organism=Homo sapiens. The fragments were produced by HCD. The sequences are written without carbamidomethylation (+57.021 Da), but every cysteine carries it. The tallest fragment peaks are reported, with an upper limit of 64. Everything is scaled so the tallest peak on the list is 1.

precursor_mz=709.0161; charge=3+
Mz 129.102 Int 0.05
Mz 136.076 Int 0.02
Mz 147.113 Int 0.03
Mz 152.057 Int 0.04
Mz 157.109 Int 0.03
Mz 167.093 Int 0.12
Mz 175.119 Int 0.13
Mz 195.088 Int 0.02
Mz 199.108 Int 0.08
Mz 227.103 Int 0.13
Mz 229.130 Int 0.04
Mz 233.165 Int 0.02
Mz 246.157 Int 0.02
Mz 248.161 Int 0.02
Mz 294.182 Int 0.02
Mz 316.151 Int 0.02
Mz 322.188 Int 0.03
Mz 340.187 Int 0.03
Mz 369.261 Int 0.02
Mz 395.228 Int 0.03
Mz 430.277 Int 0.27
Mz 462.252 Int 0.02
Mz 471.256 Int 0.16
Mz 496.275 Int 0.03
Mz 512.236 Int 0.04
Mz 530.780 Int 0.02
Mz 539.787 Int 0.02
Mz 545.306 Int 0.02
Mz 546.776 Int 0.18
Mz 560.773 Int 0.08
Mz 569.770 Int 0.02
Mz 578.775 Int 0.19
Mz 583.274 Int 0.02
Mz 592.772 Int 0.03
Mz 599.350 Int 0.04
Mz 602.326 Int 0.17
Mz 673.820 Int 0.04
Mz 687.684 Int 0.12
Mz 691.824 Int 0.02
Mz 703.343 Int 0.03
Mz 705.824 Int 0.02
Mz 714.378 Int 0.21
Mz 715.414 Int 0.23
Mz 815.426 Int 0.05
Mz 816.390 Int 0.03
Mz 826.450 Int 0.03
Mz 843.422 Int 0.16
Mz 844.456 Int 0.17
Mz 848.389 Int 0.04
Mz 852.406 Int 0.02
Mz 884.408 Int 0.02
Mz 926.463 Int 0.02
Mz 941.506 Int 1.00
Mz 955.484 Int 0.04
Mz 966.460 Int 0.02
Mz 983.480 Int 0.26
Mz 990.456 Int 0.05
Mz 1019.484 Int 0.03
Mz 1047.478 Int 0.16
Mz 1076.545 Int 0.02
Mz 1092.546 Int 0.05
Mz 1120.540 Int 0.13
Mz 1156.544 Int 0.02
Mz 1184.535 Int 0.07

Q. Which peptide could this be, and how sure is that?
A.
1. RVLTEDEM(ox)GHPEIGDAIAR: 0.99

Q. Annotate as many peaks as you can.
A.
157.109 → y(1)-H2O
167.093 → GH-CO internal
175.119 → y(1)
195.088 → GH internal
199.108 → PE-CO internal
227.103 → PE internal
229.130 → y(2)-NH3
246.157 → y(2)
340.187 → PEI internal
369.261 → b(3)
430.277 → y(4)
462.252 → y(9)-H2O++
471.256 → y(9)++
512.236 → PEIGD internal
530.780 → y(10)-H2O++
539.787 → y(10)++
545.306 → y(5)
583.274 → PEIGDA internal
592.772 → b(10)++
599.350 → b(5)
602.326 → y(6)
687.684 → precursor-CH4SO+++
703.343 → precursor-NH3+++
705.824 → b(12)++
714.378 → b(6)
715.414 → y(7)
815.426 → a(7)
826.450 → y(8)-H2O
843.422 → b(7)
844.456 → y(8)
848.389 → b(15)++
926.463 → b(8)-CH4SO
941.506 → y(9)
983.480 → b(9)-CH4SO
990.456 → b(8)
1019.484 → a(9)
1047.478 → b(9)
1120.540 → b(10)-CH4SO
1156.544 → a(10)
1184.535 → b(10)

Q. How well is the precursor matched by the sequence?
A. By calculation the m/z is 709.0163, which means an error of -0.2 ppm.